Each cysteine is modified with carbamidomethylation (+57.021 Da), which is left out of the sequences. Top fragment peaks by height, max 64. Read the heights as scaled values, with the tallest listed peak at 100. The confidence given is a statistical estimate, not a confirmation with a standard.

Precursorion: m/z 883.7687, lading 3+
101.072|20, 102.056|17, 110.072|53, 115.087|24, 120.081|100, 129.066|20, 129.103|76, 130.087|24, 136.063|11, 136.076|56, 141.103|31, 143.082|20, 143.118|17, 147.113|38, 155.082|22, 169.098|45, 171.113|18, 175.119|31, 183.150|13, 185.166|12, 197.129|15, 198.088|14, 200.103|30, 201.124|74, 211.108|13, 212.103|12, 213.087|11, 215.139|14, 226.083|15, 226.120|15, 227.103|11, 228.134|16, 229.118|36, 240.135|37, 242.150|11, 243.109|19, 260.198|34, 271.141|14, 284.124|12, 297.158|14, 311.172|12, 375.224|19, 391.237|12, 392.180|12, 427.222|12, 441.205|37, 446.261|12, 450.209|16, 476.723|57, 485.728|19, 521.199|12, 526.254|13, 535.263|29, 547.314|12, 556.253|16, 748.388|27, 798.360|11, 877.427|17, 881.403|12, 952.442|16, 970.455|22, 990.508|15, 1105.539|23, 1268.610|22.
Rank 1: QNPSELETAVAGALYDLESNTADLK
Confidence in the match: 0.99
Modifications: none
Theoretical neutral mass: 2648.2817 Da
Precursor mass error: +1.0 ppm
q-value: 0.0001
From protein: Small ribosomal subunit protein eS7 (crp-15, O43105)
Precursor neutral mass: 2648.284 Da
Residues the ladder does not order: Q1-N2, P3-E7, T8-A9, V10-A13, L14-Y15, S19-N20
Peak labels: a1 = 101.072, immonium E = 102.056, y1-H2O = 129.103, y1-NH3 = 130.087, immonium Y = 136.076, y1 = 147.113, internal AGA = 200.103, b2-NH3 = 226.083, internal VAG = 228.134, internal AVA = 242.150, b2 = 243.109, y2 = 260.198, y3 = 375.224, internal LYD = 392.180, internal PSEL = 427.222, y4 = 446.261, y5 = 547.314, y7 = 748.388, b7 = 798.360, y8 = 877.427, b8-H2O = 881.403, b9-H2O = 952.442, b9 = 970.455, y9 = 990.508, y10 = 1105.539, b13 = 1268.610

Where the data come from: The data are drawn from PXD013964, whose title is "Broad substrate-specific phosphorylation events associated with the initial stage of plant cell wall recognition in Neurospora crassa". Taxonomy: Neurospora crassa. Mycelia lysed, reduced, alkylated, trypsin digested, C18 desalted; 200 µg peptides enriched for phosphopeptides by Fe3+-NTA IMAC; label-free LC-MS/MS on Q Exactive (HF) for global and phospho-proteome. Sample details: strain: FGSC 2489; genotype: wild type; medium: Vogel's salts, pre-grown on 2% sucrose; treatment: D-xylose; dose: 2 mM; time: 2 minute; extract: IMAC phosphopeptide enrichment. The proteins underwent trypsin digestion.